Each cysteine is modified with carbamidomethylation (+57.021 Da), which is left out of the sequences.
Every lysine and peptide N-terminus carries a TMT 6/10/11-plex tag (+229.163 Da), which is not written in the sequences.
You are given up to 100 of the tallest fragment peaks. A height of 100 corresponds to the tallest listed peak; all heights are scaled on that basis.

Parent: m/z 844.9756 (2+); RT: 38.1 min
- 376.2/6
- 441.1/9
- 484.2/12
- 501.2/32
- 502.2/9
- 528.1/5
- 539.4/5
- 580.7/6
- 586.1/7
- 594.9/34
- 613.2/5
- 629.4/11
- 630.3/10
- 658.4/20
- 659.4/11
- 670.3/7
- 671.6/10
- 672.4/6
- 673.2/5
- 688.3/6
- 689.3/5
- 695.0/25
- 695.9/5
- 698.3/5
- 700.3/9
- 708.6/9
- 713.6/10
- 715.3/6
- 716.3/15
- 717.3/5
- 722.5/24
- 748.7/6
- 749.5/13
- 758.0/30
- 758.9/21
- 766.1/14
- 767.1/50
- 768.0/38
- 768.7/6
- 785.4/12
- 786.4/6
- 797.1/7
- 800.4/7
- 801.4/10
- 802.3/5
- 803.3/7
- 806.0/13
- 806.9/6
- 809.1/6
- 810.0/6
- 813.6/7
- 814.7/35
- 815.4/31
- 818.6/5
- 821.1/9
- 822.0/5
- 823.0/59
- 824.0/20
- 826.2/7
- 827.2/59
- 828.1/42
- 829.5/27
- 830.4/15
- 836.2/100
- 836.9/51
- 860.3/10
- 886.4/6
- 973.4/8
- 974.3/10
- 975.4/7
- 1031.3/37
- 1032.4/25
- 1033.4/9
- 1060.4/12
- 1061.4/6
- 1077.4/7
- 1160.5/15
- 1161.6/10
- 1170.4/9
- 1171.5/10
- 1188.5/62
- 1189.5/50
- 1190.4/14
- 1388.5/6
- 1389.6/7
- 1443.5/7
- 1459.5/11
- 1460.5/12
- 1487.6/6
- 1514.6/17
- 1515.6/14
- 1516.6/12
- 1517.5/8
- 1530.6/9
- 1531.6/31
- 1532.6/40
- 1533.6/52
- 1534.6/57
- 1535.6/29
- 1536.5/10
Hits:
  AKGNGSSQPGTAR | 99%
Modifications: only the fixed ones; Error: -0.3 ppm; Explained intensity: 44%; Backbone bonds with an ion: 10 of 12; Source protein: Ras-related protein Rab-21 (RAB21, Q9UL25); Protein positions: 190-202; Species: Homo sapiens; Precursor neutral mass: 1687.937 Da; Order not shown by the fragments: P9-T11
Labelled peaks: 484.2 (y5-NH3+); 501.2 (y5+); 502.2 (y5+ isotope); 594.9 (b8++); 629.4 (y6+); 658.4 (b2+); 659.4 (b2+ isotope); 695.0 (y12++); 715.3 (b3+); 716.3 (y7+); 717.3 (y7+ isotope); 722.5 (b11++); 758.0 (b12++); 785.4 (y8-H2O+); 801.4 (a4+); 803.3 (y8+); 829.5 (b4+); 830.4 (b4+ isotope); 836.2 (parent-H2O++); 836.9 (parent-NH3++); 860.3 (y9+); 886.4 (b5+); 973.4 (b6+); 974.3 (y10+); 975.4 (y10+ isotope); 1031.3 (y11+); 1032.4 (y11+ isotope); 1060.4 (b7+); 1061.4 (b7+ isotope); 1170.4 (b8-H2O+); 1171.5 (b8-NH3+); 1188.5 (b8+); 1189.5 (b8+ isotope); 1443.5 (b11+); 1514.6 (b12+); 1515.6 (b12+ isotope)

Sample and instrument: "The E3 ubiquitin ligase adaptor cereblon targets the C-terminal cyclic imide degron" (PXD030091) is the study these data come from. Species in the dataset: Homo sapiens and Bos taurus. Peptides were generated by digestion with trypsin. Instrument: Orbitrap Fusion Lumos (fragmentation by CID). Expect fragment mass errors of up to 0.5 m/z.